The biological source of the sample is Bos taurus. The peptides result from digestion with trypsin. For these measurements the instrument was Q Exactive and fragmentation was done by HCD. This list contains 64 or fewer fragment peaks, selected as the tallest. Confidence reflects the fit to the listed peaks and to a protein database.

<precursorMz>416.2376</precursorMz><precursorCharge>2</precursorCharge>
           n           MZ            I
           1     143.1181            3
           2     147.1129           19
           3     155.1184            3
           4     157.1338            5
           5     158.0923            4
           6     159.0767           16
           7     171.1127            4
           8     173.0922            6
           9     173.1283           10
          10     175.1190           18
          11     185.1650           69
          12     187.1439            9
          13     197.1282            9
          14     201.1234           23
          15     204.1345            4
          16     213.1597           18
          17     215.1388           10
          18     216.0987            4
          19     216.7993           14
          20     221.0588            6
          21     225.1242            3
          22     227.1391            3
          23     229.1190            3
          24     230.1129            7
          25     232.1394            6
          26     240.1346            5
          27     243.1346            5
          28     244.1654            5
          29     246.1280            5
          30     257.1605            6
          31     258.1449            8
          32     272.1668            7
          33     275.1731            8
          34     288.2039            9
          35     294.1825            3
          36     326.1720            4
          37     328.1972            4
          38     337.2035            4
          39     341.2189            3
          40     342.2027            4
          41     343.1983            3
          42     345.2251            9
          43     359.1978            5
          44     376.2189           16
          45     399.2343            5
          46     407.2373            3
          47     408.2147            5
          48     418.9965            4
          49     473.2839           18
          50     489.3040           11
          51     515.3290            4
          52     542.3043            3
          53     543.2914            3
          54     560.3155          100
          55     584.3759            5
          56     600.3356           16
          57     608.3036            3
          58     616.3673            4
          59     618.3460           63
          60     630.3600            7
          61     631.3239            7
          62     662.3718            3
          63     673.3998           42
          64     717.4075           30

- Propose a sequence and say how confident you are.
  SAISQLGR [0.99]

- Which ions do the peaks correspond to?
  y1-NH3 at 158.0923; b2 at 159.0767; y1 at 175.1190; y2 at 232.1394; a3 at 244.1654; y3-NH3 at 328.1972; y6++ at 337.2035; y3 at 345.2251; parent-H2O++ at 407.2373; y4 at 473.2839; y5-H2O at 542.3043; y5-NH3 at 543.2914; y5 at 560.3155; b6 at 600.3356; y6 at 673.3998

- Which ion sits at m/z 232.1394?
  m/z 232.1394: y2, the last 2 residues (GR), charge 1+.

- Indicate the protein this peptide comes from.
  Protein PML (PML, A0A3Q1M8R6), residues 263 to 270; the same sequence is also encoded elsewhere (other genes: 1).